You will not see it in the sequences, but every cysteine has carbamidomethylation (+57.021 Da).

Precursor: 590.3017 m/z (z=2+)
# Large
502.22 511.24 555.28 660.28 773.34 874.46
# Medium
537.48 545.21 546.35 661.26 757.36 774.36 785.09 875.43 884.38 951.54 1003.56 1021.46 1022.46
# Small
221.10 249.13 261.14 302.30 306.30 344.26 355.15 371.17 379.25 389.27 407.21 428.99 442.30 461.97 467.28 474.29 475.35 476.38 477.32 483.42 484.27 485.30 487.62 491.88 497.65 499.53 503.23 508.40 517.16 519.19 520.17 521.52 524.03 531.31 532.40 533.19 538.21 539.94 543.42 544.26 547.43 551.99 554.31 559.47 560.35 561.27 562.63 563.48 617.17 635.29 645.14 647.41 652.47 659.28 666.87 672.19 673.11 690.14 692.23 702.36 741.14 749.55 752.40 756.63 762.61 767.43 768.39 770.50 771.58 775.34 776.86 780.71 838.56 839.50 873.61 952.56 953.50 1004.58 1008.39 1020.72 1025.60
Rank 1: SAFTLDGWFK[Label:13C(6)15N(2)]
Est. probability: 99%
PTMs: a heavy SILAC label on K10
Molecular formula: C51[13C]6H78N10[15N]2O15
Calculated monoisotopic mass: 1178.5852 Da
Mass error: +3.1 ppm
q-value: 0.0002
Taxon: Homo sapiens
Stretches of unproven order: S1-A2, W8-K10
Peak assignments: b4-H2O = 389.27 | b4 = 407.21 | b5-H2O or y8-H2O++ = 502.22 | y8++ = 511.24 | b5 = 520.17 | y4 = 545.21 | y4 M+1 = 546.35 | b6 = 635.29 | y5 = 660.28 | y5 M+1 = 661.26 | b7 = 692.23 | y6 = 773.34 | y6 M+1 = 774.36 | y7 = 874.46 | y7 M+1 = 875.43 | y8-H2O = 1003.56 | y8-H2O M+1 = 1004.58 | y8 = 1021.46 | y8 M+1 = 1022.46

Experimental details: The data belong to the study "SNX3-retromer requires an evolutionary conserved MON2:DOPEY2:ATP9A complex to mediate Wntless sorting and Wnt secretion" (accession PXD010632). organism=Homo sapiens. Experimental condition: strain: RPE-1; material: cell lysate; extract: GFP nanotrap immunoprecipitation; silac channels: GFP (light), GFP-SNX3 (medium), GFP-SNX12 (heavy). The protein sample was treated with trypsin for digestion. Mass spectrometer: LTQ Orbitrap Velos. Fragmentation method: CID. Low-resolution MS/MS; allow 0.5 m/z on fragment masses.